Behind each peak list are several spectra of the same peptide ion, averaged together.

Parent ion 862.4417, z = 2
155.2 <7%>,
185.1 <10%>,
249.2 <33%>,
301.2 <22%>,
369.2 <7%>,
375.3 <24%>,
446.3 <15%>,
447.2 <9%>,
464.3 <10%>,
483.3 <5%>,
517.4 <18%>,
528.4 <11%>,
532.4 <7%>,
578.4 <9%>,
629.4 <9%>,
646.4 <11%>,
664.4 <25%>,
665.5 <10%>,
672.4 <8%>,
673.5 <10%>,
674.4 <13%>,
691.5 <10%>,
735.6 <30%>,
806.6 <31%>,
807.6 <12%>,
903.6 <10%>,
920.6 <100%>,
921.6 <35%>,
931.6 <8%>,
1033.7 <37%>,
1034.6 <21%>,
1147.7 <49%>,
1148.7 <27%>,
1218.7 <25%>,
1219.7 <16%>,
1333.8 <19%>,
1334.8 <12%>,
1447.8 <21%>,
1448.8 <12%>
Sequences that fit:
1. IYNDANINAAFAASLR (near certain, 99%)
PTMs: none | Chemical formula: C76H118N22O24 | Theoretical neutral mass: 1722.8689 Da | Cleavages seen: 12 of 15
Labelled peaks: y9 = 920.6, y11 = 1147.7, y10 = 1033.7, y9 M+1 = 921.6, a2 = 249.2, y8 = 806.6, y7 = 735.6, y11 M+1 = 1148.7, y12 = 1218.7, y6 = 664.4, y3 = 375.3, y14 = 1447.8, y10 M+1 = 1034.6, y13 = 1333.8, y5 = 517.4, y12 M+1 = 1219.7, y4 = 446.3, b6-17 = 674.4, y14 M+1 = 1448.8, y8 M+1 = 807.6, y13 M+1 = 1334.8, y6-18 = 646.4, y6 M+1 = 665.5, b6 = 691.5, y9-17 = 903.6, b6-18 = 673.5

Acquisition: Material from Zea mays was analysed. For these spectra the fragmentation method was HCD. The fragment scans are low resolution (about ±0.5 m/z).